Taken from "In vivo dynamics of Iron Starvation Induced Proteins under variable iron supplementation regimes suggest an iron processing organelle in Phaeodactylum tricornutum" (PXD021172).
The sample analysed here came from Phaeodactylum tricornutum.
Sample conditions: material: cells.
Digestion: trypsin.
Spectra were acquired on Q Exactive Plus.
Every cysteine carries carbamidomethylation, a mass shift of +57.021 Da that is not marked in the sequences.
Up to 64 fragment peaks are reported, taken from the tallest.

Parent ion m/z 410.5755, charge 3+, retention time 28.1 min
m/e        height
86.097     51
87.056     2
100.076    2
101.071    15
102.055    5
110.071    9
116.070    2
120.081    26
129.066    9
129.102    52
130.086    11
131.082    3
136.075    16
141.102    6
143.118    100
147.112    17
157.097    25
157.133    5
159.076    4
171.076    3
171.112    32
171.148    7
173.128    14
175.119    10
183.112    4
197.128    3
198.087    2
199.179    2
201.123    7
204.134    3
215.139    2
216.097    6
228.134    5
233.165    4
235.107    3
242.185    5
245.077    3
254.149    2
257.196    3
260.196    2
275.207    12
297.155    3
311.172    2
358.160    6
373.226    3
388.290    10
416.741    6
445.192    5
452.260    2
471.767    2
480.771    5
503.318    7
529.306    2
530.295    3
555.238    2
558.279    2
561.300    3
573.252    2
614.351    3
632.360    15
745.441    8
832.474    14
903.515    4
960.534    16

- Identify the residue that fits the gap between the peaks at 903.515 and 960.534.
  The residue matching the gap of 57.019 is glycine (G), residue mass 57.021.

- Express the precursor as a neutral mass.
  Neutral mass: 1228.705 Da; formula: (m/z − 1.00728) × 3.

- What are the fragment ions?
  143.118 = a2, 129.102 = y1-H2O, 86.097 = imm L/I, 171.112 = b2, 157.097 = internal VG, 147.112 = y1, 960.534 = y9, 101.071 = internal GA-CO, 632.360 = y5, 832.474 = y7, 173.128 = internal SL-CO, 275.207 = y2, 130.086 = y1-NH3, 388.290 = y3, 129.066 = internal GA, 745.441 = y6, 201.123 = internal SL, 503.318 = y4, 216.097 = internal GAS, 416.741 = y7++, 358.160 = internal LED, 445.192 = internal SLED, 242.185 = a3, 228.134 = internal VGA, 102.055 = imm E, 480.771 = y9++, 903.515 = y8, 183.112 = internal SL-H2O, 159.076 = internal AS, 614.351 = y5-H2O, 373.226 = y6++, 245.077 = internal ED, 257.196 = y2-H2O, 131.082 = internal AS-CO, 198.087 = internal GAS-H2O, 471.767 = y9-H2O++, 452.260 = y8++

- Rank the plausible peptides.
  AVVGASLEDIKK
How sure: very high

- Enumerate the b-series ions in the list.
  b2.

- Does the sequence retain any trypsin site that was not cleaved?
  1; cleavage was missed after K11.